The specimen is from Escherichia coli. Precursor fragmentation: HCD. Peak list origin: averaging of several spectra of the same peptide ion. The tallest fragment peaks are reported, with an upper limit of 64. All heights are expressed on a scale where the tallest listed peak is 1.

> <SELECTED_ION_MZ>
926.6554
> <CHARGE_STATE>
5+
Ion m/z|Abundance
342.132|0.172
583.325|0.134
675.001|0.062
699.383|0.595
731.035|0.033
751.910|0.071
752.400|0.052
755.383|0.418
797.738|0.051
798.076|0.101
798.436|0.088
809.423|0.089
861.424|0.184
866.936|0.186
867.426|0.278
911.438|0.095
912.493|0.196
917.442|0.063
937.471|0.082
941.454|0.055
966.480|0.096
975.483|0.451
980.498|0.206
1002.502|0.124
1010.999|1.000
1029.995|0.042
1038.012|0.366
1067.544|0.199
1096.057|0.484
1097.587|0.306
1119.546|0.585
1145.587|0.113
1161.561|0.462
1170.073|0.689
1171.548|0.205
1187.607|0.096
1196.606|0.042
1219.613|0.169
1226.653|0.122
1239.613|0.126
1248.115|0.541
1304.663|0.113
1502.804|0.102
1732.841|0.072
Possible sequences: {"KAPTADLEDDRPSLPDEVALGVTYDN[+0.9840]IDDYLEGKNVPEQVAR": 0.90}
PTMs: deamidation on N26 | Monoisotopic mass: 4628.2406 Da | Intensity explained: 62%
Marked peaks: b19(2+) 1010.999, y6 699.383, b21(2+) 1096.057, y20-H2O(2+) 1161.561, b18(2+) 975.483, b14(2+) 755.383, y39(5+) 867.426, b20(2+) 1067.544, y8 912.493, y15(2+) 866.936, b16(2+) 861.424, PDE internal 342.132, y22-H2O(2+) 1239.613, b19-NH3(2+) 1002.502, y11 1226.653, b22(2+) 1145.587, y13 1502.804, b23(3+)+i 798.076, b27(3+) 966.480, b23-NH3(2+) 1187.607, y14(2+) 809.423, y15 1732.841, y13(2+) 751.910, b17-NH3(2+) 917.442, b9 941.454, y13(2+)+i 752.400, b23(3+) 797.738, y18-NH3(2+) 1029.995, b21(3+) 731.035